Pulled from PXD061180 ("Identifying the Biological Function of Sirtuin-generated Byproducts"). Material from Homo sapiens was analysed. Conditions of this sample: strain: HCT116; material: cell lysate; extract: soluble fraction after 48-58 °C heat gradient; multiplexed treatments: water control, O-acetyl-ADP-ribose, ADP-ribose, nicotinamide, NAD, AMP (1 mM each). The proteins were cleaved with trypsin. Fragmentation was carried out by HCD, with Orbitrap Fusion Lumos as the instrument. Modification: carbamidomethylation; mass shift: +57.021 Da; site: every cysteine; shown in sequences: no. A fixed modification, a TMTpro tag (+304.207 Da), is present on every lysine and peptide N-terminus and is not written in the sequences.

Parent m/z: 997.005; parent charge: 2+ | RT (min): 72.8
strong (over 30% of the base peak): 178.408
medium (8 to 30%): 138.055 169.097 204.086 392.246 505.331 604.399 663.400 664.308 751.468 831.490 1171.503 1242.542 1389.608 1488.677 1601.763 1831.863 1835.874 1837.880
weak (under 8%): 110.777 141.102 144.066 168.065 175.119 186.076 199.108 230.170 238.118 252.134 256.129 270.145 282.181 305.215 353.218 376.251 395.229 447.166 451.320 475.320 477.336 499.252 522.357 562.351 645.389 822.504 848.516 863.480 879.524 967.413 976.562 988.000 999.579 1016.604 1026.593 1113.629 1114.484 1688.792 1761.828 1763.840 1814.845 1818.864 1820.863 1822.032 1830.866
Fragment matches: 175.119 is y(1) +R; 664.308 is y(5); 967.413 is y(8) +SSE; 1114.484 is y(9) +F; 1171.503 is y(10) +G; 1242.542 is y(11) +A; 1389.608 is y(12) +F; 1488.677 is y(13) +V; 1601.763 is y(14) +I; 392.246 is b(1) +S; 505.331 is b(2) +I; 604.399 is b(3) +V; 751.468 is b(4) +F; 822.504 is b(5) +A; 879.524 is b(6) +G; 1026.593 is b(7) +F; 1113.629 is b(8) +S; 447.166 is y(3)-NH3; 477.336 is a(2); 988.000 is p-H2O++; 305.215 is tag ion
ID: SIVFAGFSSESLCER
Confidence: 0.99
Modifications: only the fixed ones; Chemical formula: C81[13C]7H138N20[15N]2O28S; Calculated monoisotopic mass: 1991.9947 Da; Taxon: Homo sapiens; Precursor neutral mass: 1991.995 Da; Termini: one end was not made by the enzyme; Order taken from the database: S9-E10, S11-E14